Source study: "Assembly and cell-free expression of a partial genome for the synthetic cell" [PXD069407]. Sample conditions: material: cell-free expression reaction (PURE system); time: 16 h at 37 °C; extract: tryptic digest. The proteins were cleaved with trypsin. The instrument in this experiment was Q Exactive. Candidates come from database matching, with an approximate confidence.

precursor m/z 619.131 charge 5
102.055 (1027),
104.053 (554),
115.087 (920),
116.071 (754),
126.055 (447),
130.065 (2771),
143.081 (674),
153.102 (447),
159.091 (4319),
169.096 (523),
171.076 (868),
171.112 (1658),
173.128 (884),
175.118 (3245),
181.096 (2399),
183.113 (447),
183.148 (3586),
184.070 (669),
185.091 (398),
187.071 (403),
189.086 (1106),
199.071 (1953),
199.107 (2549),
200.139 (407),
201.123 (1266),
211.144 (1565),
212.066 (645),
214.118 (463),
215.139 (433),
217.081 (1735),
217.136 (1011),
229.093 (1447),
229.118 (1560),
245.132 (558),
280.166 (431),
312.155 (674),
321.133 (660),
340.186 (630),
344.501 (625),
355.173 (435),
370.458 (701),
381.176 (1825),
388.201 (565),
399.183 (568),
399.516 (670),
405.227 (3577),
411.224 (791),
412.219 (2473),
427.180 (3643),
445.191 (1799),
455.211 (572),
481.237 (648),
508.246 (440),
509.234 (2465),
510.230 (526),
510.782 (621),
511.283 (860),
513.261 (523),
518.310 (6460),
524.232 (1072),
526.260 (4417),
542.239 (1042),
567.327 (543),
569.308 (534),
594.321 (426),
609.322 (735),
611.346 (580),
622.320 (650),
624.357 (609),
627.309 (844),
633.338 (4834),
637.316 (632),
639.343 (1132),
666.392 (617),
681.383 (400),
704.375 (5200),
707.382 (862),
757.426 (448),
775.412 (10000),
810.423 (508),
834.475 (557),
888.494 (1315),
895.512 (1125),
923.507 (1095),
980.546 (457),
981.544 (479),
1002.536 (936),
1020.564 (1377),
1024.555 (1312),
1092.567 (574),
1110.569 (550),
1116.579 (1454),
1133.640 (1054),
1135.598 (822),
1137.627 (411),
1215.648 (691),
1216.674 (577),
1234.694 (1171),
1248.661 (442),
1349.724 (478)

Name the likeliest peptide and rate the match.
* ESIDPIEAVRPAWLTPTVNNIAADLMVR [0.99]

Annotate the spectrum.
175.118 = y1, 405.227 = y3, 518.310 = y4, 633.338 = y5, 704.375 = y6, 775.412 = y7, 888.494 = y8, 1002.536 = y9, 1116.579 = y10, 1215.648 = y11, 707.382 = y13²⁺, 217.081 = b2, 445.191 = b4, 542.239 = b5, 1110.569 = b10, 388.201 = y3-NH3, 199.071 = b2-H2O, 312.155 = b3-H2O, 427.180 = b4-H2O, 524.232 = b5-H2O, 637.316 = b6-H2O, 1092.567 = b10-H2O, 102.055 = a1, 189.086 = a2, 115.087 = int(AA-CO), 143.081 = int(AA), 169.096 = int(PA), 171.112 = int(AV), 173.128 = int(SI-CO), 181.096 = int(TP-H2O), 183.113 = int(SI-H2O), 183.148 = int(PI-CO), 187.071 = int(AD), 199.107 = int(TP), 201.123 = int(SI), 211.144 = int(PI), 214.118 = int(VN), 215.139 = int(LT), 217.136 = int(LM-CO), 229.093 = int(NN), 229.118 = int(ID), 245.132 = int(LM), 340.186 = int(PIE), 355.173 = int(PAW), 411.224 = int(PIEA), 412.219 = int(PTVN), 455.211 = int(DPIE), 526.260 = int(PTVNN), 569.308 = int(PAWLT), 639.343 = int(PTVNNI), 666.392 = int(PIEAVR), 104.053 = M immonium, 159.091 = W immonium

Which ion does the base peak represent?
m/z 775.412 is identified as y7, representing the last 7 residues (AADLMVR), charge 1+.

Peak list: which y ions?
y1, y3, y4, y5, y6, y7, y8, y9, y10, y11 and y13.

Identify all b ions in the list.
b2, b4, b5 and b10.